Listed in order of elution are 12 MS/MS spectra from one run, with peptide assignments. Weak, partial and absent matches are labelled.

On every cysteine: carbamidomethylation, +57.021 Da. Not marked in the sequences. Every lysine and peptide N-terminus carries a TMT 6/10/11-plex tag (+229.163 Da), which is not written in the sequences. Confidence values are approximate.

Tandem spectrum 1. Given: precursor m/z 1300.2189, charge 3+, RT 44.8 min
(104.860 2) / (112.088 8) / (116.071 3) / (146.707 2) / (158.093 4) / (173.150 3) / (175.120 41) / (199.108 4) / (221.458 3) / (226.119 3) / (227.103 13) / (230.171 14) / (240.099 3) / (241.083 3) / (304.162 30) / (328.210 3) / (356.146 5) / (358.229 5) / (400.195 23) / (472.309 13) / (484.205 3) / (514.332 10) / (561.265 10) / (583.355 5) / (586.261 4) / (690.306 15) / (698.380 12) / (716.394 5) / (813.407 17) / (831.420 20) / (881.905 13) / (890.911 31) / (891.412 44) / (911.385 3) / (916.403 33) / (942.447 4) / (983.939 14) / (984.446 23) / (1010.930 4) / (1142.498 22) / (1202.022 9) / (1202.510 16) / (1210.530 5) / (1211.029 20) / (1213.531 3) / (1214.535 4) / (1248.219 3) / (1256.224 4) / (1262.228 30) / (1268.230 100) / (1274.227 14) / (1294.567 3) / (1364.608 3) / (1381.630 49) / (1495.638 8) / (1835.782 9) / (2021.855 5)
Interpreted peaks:
1381.63: y(12)
891.41: y(15)++ M+1
175.12: y(1)
916.40: y(7)
890.91: y(15)++
304.16: y(2)
400.20: internal DQR
984.45: y(17)++ M+1
1142.50: y(9)
831.42: b(5)
813.41: b(5)-H2O
690.31: y(5)
230.17: tag ion
983.94: y(17)++
227.10: internal PE
881.91: y(15)-H2O++
698.38: b(4)-H2O
514.33: b(2)
561.27: y(4)
112.09: Imm-R-NH3
716.39: b(4)
358.23: b(1)
1210.53: b(21)-H3PO4++
356.15: internal EPE
583.36: b(3)-H2O
158.09: y(1)-NH3
199.11: internal PE-CO
1214.54: y(10) M+1
1010.93: b(18)-H3PO4++
942.45: b(6)-H2O
1294.57: y(24)++
1213.53: y(10)
1364.61: y(12)-NH3
484.21: internal PEEQ
Ranked matches:
1. QRSDDES(+79.97)PSTSSGSSDADQRDPAAPEPEEQEER, possible, 40%
2. QRSDDESPSTS(+79.97)SGSSDADQRDPAAPEPEEQEER, unlikely, 10%
3. QRSDDESPSTSS(+79.97)GSSDADQRDPAAPEPEEQEER, unlikely, 10%
4. QRSDDESPSTSSGS(+79.97)SDADQRDPAAPEPEEQEER, unlikely, 10%
5. other, unlikely, 30%

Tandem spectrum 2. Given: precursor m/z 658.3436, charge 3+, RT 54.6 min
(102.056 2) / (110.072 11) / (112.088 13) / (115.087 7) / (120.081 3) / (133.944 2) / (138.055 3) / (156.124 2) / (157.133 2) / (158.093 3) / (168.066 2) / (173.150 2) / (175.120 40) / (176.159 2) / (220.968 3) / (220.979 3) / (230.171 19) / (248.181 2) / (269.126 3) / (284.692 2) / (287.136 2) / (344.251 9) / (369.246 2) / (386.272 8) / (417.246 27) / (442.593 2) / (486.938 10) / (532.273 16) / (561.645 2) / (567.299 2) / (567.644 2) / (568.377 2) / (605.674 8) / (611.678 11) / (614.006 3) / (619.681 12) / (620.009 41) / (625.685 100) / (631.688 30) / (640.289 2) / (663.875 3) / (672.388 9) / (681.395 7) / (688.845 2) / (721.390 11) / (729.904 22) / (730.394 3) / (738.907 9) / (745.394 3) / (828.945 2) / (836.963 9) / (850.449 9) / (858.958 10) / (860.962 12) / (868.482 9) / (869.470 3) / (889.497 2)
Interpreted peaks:
625.69: p-H3PO4+++
175.12: y(1)
417.25: y(3)
729.90: b(9)-H3PO4++
230.17: tag ion
532.27: y(4)
112.09: Imm-R-NH3
672.39: b(8)-H3PO4++
386.27: b(1)
745.39: y(11)-H3PO4++
158.09: y(1)-NH3
284.69: b(3)-H3PO4++
568.38: b(3)-H3PO4
688.85: y(10)-H3PO4++
102.06: Imm-E
567.30: y(7)++
287.14: y(2)-NH3
Ranked matches:
1. RLS(+79.97)SSEKDDLER, probable, 85%
2. RLSSS(+79.97)EKDDLER, unlikely, 10%
3. RLSS(+79.97)SEKDDLER, unlikely, 5%
Error: +2.9 ppm
Organism: Mus musculus

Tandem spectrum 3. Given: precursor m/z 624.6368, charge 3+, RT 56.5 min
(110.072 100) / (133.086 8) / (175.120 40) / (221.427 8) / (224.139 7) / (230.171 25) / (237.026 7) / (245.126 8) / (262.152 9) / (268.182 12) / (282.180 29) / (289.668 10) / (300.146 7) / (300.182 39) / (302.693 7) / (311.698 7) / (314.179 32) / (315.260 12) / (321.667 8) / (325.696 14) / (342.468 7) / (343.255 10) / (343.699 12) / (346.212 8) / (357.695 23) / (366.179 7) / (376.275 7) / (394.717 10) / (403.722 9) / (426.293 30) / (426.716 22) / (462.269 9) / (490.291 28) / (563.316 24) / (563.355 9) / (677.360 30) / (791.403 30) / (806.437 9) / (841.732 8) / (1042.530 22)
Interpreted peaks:
110.07: Imm-H
175.12: y(1)
314.18: b(3)++
791.40: y(7)
677.36: y(6)
426.29: b(2)-CH4SO
490.29: b(2)
230.17: tag ion
563.32: y(5)
357.70: b(4)++
315.26: a(1)
343.26: b(1)
262.15: y(2)
563.36: b(3)-CH4SO
462.27: y(4)
245.13: y(2)-NH3
Ranked matches:
1. LM(+15.99)HSSS(+79.97)LNNTSISR, possible, 50%
2. LM(+15.99)HSS(+79.97)SLNNTSISR, possible, 40%
3. LM(+15.99)HS(+79.97)SSLNNTSISR, unlikely, 5%
Organism: Mus musculus

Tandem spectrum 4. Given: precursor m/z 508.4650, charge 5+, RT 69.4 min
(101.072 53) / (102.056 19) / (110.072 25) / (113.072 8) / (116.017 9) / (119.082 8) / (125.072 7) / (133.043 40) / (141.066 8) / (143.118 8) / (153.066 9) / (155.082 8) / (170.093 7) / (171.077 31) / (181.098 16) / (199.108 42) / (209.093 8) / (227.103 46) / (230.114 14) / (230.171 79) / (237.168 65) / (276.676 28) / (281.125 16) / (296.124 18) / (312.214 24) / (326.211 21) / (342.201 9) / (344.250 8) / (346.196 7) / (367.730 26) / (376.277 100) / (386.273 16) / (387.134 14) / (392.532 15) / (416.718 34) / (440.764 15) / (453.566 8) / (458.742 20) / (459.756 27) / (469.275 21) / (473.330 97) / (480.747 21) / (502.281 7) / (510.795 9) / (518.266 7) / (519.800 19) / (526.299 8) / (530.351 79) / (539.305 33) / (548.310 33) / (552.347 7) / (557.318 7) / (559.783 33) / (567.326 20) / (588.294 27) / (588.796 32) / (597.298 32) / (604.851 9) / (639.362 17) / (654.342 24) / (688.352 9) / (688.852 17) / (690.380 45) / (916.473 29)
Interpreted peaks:
376.28: y(1)
473.33: y(2)
230.17: tag ion
530.35: y(3)
237.17: y(2)++
101.07: Imm-Q
227.10: internal PE
690.38: y(4)
199.11: internal PE-CO
133.04: Imm-C(cam)
416.72: b(5)-H2O++
559.78: b(8)-H2O++
548.31: b(9)-H3PO4++
588.80: b(9)-H2O++ M+1
597.30: b(9)++
916.47: y(6)
276.68: b(3)-H3PO4++
588.29: b(9)-H2O++
469.28: b(7)-H3PO4++
326.21: b(4)-H3PO4++
480.75: b(6)-H2O++
458.74: y(6)++
519.80: b(8)-H3PO4++
102.06: Imm-E
386.27: b(1)
440.76: b(6)-H3PO4++
230.11: internal TQ
387.13: internal PEC
604.85: b(10)-H3PO4++
688.35: b(11)-H2O++
209.09: internal PE-H2O
155.08: internal GP
518.27: b(7)++
552.35: b(3)-H3PO4
Ranked matches:
1. RPS(+79.97)VTQGTGLSTQPECGPK, confident, 98%
Error: +6.7 ppm
Organism: Mus musculus

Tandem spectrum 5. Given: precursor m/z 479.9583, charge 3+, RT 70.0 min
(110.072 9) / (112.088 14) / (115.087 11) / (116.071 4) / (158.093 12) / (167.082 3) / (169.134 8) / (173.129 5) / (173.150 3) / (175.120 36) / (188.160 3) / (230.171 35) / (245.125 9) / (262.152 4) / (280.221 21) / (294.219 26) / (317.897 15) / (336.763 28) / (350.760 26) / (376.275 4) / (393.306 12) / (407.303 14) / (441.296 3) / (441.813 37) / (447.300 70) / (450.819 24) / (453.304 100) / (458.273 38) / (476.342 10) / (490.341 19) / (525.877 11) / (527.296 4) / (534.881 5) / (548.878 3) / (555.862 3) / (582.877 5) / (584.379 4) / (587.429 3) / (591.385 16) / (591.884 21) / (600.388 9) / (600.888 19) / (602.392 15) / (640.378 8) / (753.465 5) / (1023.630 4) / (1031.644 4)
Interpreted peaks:
447.30: p-H3PO4+++
458.27: y(4)
441.81: b(4)-H3PO4++
175.12: y(1)
230.17: tag ion
350.76: b(2)++
294.22: b(1)++
490.34: b(5)-H3PO4++
407.30: b(3)++
112.09: Imm-R-NH3
158.09: y(1)-NH3
245.13: y(2)-NH3
640.38: y(6)-H3PO4
753.47: y(7)-H3PO4
262.15: y(2)
527.30: y(5)-H3PO4
587.43: b(1)
Ranked matches:
1. KLLS(+79.97)PVSR, confident, 99%
Error: +0.6 ppm
Organism: Mus musculus

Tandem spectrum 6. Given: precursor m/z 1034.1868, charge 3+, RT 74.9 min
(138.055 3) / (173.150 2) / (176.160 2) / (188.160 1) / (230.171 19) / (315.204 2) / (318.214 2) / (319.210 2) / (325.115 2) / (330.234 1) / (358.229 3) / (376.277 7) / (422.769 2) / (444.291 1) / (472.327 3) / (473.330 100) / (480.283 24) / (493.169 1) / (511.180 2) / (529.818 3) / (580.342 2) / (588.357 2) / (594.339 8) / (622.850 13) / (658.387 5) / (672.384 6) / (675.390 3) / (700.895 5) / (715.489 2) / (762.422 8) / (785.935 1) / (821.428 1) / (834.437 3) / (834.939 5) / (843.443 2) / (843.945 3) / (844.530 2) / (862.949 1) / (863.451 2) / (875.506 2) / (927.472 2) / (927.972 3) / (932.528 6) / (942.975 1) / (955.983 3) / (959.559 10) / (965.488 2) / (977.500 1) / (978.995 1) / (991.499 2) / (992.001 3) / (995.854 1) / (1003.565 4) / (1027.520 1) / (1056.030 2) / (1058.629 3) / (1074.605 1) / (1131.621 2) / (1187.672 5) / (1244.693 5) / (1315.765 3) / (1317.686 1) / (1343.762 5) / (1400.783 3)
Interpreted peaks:
473.33: y(2)
480.28: b(4)++
230.17: tag ion
622.85: b(7)++
959.56: b(4)
594.34: b(6)++
762.42: y(5)
376.28: y(1)
932.53: y(7)
672.38: b(8)++
700.90: b(9)++
1244.69: b(7)
1187.67: b(6)
1343.76: b(8)
1003.57: y(8)
1058.63: b(5)
675.39: y(4)
1400.78: b(9)
529.82: b(5)++
358.23: b(1)
1315.77: a(8)
843.95: b(12)-H3PO4++ M+1
588.36: y(3)
1131.62: y(10)
843.44: b(12)-H3PO4++
422.77: b(3)++
844.53: b(3)
875.51: y(6)
715.49: b(2)
1317.69: y(12)
1074.61: y(9)
785.94: b(11)-H3PO4++
330.23: a(1)
Ranked matches:
1. QKEDVEGVGTS(+79.97)DGEGAAGLSSDPK, likely, 65%
2. QKEDVEGVGT(+79.97)SDGEGAAGLSSDPK, unlikely, 30%
Organism: Mus musculus

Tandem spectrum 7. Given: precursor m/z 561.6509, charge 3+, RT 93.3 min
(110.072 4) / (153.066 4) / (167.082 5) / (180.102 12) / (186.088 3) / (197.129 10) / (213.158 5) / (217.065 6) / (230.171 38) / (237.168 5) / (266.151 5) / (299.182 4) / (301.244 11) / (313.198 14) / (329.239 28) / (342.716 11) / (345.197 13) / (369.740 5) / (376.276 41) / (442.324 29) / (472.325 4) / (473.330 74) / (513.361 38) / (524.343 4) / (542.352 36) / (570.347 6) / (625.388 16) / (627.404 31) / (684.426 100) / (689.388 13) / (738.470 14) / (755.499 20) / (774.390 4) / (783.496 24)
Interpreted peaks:
684.43: b(5)
473.33: y(2)
376.28: y(1)
513.36: b(3)
230.17: tag ion
542.35: y(3)-H3PO4
627.40: b(4)
442.32: b(2)
329.24: b(1)
783.50: b(6)
755.50: a(6)
689.39: y(4)-H3PO4
345.20: y(4)-H3PO4++
301.24: a(1)
213.16: internal VL
237.17: y(2)++
186.09: internal AN
Ranked matches:
1. VLANGVLM(+15.99)S(+79.97)PK, confident, 99%
Error: +3.9 ppm
Organism: Mus musculus

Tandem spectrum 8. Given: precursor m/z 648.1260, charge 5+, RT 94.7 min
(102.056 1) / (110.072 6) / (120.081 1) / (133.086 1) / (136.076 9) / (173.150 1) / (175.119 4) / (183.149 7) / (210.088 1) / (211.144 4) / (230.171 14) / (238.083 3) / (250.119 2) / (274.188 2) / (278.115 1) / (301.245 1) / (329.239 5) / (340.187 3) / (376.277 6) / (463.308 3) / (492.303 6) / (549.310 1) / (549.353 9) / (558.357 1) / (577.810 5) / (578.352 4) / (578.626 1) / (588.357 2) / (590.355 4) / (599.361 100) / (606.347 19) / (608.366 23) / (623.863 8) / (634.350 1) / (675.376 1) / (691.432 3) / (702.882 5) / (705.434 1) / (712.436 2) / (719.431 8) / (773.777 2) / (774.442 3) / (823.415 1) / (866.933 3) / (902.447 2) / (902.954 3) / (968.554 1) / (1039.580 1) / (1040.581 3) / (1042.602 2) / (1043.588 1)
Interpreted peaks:
606.35: b(3)
230.17: tag ion
136.08: Imm-Y
719.43: b(4)
376.28: y(1)
110.07: Imm-H
492.30: b(2)
577.81: y(8)++
702.88: y(10)++
329.24: b(1)
578.35: a(3)
691.43: a(4)
866.93: y(14)-H3PO4++
902.95: y(15)-H3PO4++ M+1
340.19: internal PLE
902.45: y(15)-H3PO4++
588.36: y(3)
301.25: a(1)
102.06: Imm-E
634.35: y(9)++
823.42: y(13)-H3PO4++
Ranked matches:
1. VYNIPLENYASGS(+79.97)DHLGSHERPDK, likely, 80%
2. VYNIPLENYAS(+79.97)GSDHLGSHERPDK, unlikely, 15%
Organism: Mus musculus

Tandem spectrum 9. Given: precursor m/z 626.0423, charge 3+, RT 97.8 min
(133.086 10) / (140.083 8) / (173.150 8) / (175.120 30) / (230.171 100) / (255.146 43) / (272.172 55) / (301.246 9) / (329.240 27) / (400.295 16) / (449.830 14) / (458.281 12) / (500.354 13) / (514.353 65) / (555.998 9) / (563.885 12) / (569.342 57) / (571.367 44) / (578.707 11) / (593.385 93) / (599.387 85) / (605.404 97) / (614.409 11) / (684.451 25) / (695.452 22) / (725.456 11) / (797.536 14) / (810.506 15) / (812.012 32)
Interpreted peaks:
230.17: tag ion
605.40: b(7)-H3PO4++
593.39: p-H3PO4+++
514.35: b(5)++
569.34: y(5)
272.17: y(2)
255.15: y(2)-NH3
175.12: y(1)
329.24: b(1)
400.30: b(3)++
449.83: b(4)++
563.89: b(6)++
725.46: y(11)-H3PO4++
301.25: a(1)
Ranked matches:
1. VLKVEVT(+79.97)PTVPR, confident, 99%
Error: +2.7 ppm
Organism: Mus musculus

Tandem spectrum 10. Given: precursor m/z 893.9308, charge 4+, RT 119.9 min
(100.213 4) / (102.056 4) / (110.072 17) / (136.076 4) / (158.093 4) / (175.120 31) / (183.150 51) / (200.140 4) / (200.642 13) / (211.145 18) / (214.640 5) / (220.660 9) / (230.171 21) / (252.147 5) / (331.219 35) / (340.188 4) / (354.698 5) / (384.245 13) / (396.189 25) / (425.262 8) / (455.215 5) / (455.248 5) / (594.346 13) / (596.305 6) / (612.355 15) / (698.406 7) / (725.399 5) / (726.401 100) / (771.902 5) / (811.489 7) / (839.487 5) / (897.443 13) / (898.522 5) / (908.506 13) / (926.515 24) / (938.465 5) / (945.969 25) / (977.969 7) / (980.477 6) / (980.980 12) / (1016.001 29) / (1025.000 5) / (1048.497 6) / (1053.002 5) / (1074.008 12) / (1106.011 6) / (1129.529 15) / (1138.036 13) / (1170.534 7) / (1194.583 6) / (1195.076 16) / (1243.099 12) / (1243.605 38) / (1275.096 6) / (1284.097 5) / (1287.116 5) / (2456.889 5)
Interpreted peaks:
726.40: b(5)
331.22: b(1)
175.12: y(1)
396.19: internal PPSN
945.97: y(16)-CH4SO++
926.52: b(7)
230.17: tag ion
110.07: Imm-H
612.36: b(4)
908.51: b(7)-H2O
594.35: b(4)-H2O
425.26: y(3)
811.49: a(6)
698.41: a(5)
977.97: y(16)++
596.31: internal PPSNLS
1275.10: y(22)-H3PO4++
839.49: b(6)
898.52: a(7)
455.22: internal PIED
340.19: internal PIE
102.06: Imm-E
158.09: y(1)-NH3
Ranked matches:
1. TPPSNLSPIEDAS(+79.97)PTEELRQAAEM(+15.99)EELHR, probable, 85%
2. TPPSNLS(+79.97)PIEDASPTEELRQAAEM(+15.99)EELHR, unlikely, 5%
Error: +6.6 ppm

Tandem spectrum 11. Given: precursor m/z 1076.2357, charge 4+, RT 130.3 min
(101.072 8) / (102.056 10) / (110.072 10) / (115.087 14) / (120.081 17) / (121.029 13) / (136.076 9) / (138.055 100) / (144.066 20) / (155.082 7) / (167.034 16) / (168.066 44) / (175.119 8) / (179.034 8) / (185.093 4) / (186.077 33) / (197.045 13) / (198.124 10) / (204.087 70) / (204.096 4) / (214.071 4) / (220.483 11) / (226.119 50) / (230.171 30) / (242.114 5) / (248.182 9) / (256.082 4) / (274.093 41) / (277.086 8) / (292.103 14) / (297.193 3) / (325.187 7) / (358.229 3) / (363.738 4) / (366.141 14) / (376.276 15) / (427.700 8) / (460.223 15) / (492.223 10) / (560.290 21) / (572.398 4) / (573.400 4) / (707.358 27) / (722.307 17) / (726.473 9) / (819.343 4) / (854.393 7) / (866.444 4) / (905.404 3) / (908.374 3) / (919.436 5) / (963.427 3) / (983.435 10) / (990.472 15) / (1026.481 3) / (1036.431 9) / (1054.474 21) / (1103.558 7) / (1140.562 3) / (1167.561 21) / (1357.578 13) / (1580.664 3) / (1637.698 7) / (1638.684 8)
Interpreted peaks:
230.17: tag ion
707.36: b(4)
560.29: b(3)
1167.56: b(8)
1054.47: b(7)
722.31: y(6)
120.08: Imm-F
990.47: b(7)-CH4SO
1357.58: y(13)
983.44: b(6)
110.07: Imm-H
102.06: Imm-E
1036.43: y(10)
175.12: y(1)
101.07: Imm-Q
1637.70: y(17)-H3PO4
325.19: internal PQV
854.39: b(5)
1103.56: b(8)-CH4SO
919.44: b(6)-CH4SO
242.11: internal PGS
819.34: y(17)-H3PO4++
1026.48: a(7)
358.23: b(1)
1580.66: y(16)-H3PO4
908.37: y(8)
Ranked matches:
1. QSDFM(+15.99)EALPQVPGSFM(+15.99)EGQLLGPGS(+79.97)PSHGAADCGGCLR, probable, 85%
2. other, unlikely, 15%
Error: +5.7 ppm
Organism: Mus musculus

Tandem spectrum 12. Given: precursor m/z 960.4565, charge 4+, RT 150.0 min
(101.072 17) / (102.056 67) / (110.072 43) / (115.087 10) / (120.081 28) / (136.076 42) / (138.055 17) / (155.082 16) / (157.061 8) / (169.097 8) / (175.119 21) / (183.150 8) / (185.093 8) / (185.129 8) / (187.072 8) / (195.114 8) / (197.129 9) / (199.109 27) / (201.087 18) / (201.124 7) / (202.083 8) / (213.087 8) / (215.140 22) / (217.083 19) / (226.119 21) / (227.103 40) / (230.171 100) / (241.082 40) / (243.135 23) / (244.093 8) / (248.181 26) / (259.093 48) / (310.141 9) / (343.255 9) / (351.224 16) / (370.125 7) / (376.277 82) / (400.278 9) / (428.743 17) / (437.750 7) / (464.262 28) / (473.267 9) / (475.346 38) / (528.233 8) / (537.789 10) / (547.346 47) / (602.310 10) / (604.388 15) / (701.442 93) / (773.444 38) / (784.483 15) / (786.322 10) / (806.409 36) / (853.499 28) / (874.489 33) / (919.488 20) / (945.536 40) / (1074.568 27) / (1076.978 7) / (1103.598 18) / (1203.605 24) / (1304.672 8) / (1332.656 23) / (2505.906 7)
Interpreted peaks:
230.17: tag ion
701.44: y(4)
376.28: y(1)
102.06: Imm-E
547.35: b(3)
136.08: Imm-Y
945.54: b(7)
475.35: y(2)
773.44: b(5)
874.49: b(6)
120.08: Imm-F
1074.57: b(8)
1203.61: b(9)
1332.66: b(10)
351.22: y(4)++
604.39: y(3)
784.48: y(5)-H2O
343.26: b(1)
400.28: b(2)
528.23: internal PETAE
Ranked matches:
1. IGFPETAEEELEEIASENSDS(+79.97)IYSSTPEVK, unlikely, 30%
2. IGFPETAEEELEEIAS(+79.97)ENSDSIYSSTPEVK, unlikely, 25%
3. IGFPETAEEELEEIASENS(+79.97)DSIYSSTPEVK, unlikely, 25%
4. IGFPETAEEELEEIASENSDSIYSST(+79.97)PEVK, unlikely, 10%
5. other, unlikely, 10%
Organism: Mus musculus

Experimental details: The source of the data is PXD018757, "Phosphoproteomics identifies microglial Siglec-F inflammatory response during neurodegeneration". Material from Mus musculus was analysed. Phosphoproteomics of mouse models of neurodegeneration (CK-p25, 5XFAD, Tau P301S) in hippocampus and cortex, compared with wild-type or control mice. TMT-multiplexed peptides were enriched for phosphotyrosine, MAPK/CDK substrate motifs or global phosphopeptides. Sample conditions: method: TMT labelled, phosphopeptide enrichment, LC-MS/MS. The protease used was trypsin. Fragmentation type: HCD.